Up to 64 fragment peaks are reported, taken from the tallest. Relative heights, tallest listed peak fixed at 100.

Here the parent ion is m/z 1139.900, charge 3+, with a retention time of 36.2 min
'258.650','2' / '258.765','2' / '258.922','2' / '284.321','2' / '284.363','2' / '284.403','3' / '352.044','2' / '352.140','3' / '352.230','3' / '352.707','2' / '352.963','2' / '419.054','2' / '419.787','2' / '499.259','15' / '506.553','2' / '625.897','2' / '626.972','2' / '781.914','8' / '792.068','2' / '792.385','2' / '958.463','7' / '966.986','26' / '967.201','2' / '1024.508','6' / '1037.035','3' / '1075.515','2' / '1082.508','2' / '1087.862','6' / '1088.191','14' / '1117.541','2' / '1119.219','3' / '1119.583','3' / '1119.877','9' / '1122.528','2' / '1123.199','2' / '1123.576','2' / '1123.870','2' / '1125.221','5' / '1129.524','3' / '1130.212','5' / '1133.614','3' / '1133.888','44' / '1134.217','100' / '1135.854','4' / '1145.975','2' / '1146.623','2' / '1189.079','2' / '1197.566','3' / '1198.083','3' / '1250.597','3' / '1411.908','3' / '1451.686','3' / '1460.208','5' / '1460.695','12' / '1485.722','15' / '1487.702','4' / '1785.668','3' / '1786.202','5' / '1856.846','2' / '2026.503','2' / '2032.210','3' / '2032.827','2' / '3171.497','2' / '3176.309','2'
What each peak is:
| m/z | ion |
|---|---|
| 1024.51 | y11 |
| 1250.60 | y13 +PE |
| 781.91 | y15++ +RR |
| 966.99 | y19++ |
| 1460.21 | y30++ |
| 1087.86 | y33+++ +VQD |
| 499.26 | b4 |
| 1485.72 | b15 |
| 958.46 | y19-NH3++ |
| 1451.69 | y30-NH3++ |
| 1189.08 | b23-NH3++ |
| 1133.89 | prec-H2O+++ |
| 1134.22 | prec-NH3+++ |
| 1088.19 | y33+++ isotope |
Candidate: RVQDLSAGGQGSLTDSGPERRPEGPGAQAPSSPR
Confidence in the match: low
Measured neutral mass: 3416.678 Da

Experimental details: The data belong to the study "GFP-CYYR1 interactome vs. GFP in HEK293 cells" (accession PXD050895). Taxon: Homo sapiens. The sample: strain: HEK293; material: cell lysate; extract: GFP-Trap affinity pull-down. The protease used was trypsin. Which instrument and fragmentation? Q Exactive HF-X and HCD.